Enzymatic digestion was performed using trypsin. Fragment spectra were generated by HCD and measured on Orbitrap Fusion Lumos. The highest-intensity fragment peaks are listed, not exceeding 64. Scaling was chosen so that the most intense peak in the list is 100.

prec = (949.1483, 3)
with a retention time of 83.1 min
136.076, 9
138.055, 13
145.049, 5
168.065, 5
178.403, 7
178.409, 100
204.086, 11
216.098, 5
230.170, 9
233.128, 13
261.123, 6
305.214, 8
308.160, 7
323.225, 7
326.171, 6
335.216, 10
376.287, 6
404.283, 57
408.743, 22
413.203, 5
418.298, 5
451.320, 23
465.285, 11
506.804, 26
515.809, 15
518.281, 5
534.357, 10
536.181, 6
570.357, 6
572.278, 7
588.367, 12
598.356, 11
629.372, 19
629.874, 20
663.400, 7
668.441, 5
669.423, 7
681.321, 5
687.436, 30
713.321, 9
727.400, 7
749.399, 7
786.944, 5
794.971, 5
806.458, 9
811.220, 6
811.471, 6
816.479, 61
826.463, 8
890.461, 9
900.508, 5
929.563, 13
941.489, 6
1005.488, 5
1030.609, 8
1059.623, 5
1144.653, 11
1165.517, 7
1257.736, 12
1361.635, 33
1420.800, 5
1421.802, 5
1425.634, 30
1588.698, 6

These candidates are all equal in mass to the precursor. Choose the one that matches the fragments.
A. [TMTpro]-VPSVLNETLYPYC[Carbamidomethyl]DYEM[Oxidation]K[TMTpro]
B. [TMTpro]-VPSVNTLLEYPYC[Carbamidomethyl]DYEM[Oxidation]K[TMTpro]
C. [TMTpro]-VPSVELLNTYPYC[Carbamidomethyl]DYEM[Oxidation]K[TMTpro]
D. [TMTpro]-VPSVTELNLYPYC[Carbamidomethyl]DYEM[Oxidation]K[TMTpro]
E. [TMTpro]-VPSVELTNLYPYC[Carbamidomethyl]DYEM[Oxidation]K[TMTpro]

[TMTpro]-VPSVELTNLYPYC[Carbamidomethyl]DYEM[Oxidation]K[TMTpro] (E).

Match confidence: 99%
Fragment ions: 451.320 -> y1, 598.356 -> y2, 727.400 -> y3, 890.461 -> y4, 1005.488 -> y5, 1165.517 -> y6, 1425.634 -> y8, 713.321 -> y8 2+, 1588.698 -> y9, 404.283 -> b1, 588.367 -> b3, 687.436 -> b4, 816.479 -> b5, 929.563 -> b6, 1030.609 -> b7, 1144.653 -> b8, 1257.736 -> b9, 1420.800 -> b10, 534.357 -> y2-CH4SO, 663.400 -> y3-CH4SO, 826.463 -> y4-CH4SO, 941.489 -> y5-CH4SO, 1361.635 -> y8-CH4SO, 681.321 -> y8-CH4SO 2+, 570.357 -> b3-H2O, 669.423 -> b4-H2O, 376.287 -> a1, 216.098 -> internal TN, 233.128 -> internal YP-CO, 261.123 -> internal YP, 413.203 -> internal PSVE, 536.181 -> internal PYC[Carbamidomethyl]D, 136.076 -> imm Y, 305.214 -> cleaved tag, 1421.802 -> b10 isotope